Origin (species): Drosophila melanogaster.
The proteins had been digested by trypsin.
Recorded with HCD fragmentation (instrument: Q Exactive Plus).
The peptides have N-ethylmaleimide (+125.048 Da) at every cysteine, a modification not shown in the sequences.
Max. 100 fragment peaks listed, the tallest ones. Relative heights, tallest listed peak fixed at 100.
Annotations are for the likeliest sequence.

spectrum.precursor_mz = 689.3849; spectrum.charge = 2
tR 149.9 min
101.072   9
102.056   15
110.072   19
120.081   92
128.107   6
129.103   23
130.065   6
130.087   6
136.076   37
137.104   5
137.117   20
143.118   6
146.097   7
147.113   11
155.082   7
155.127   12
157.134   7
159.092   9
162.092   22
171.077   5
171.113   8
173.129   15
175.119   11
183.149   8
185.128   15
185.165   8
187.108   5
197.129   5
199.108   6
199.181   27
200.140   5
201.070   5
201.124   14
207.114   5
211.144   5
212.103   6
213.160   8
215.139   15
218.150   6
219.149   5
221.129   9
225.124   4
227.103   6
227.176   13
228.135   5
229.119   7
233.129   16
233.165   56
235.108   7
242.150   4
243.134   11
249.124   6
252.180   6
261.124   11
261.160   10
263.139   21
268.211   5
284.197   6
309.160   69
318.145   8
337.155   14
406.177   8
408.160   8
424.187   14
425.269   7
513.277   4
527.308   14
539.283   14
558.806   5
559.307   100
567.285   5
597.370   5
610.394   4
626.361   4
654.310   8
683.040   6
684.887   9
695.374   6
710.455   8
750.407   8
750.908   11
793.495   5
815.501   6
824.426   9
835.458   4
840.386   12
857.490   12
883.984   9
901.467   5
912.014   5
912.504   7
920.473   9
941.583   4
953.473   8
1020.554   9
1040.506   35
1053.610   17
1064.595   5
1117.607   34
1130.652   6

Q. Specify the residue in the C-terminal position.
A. The residue is lysine (K).

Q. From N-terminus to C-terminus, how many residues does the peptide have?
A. The peptide has 11 residues.

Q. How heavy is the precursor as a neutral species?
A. Taking the proton mass 1.00728 off the m/z and then multiplying by 2 gives 1376.755 Da.

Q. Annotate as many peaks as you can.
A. 155.127 = y1, 268.211 = y2, 597.370 = y5, 710.455 = y6, 857.490 = y7, 1020.554 = y8, 1117.607 = y9, 559.307 = y9(2+), 261.160 = b2, 137.117 = y1-H2O, 793.495 = y7-CH4SO, 1053.610 = y9-CH4SO, 527.308 = y9-CH4SO(2+), 233.165 = a2, 408.160 = internal PYM(+15.99), 102.056 = immonium E, 120.081 = immonium F, 136.076 = immonium Y

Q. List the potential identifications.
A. FIPYM(+15.99)ILESLK(+8.01) [99%]

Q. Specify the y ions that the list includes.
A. y1, y2, y5, y6, y7, y8 and y9.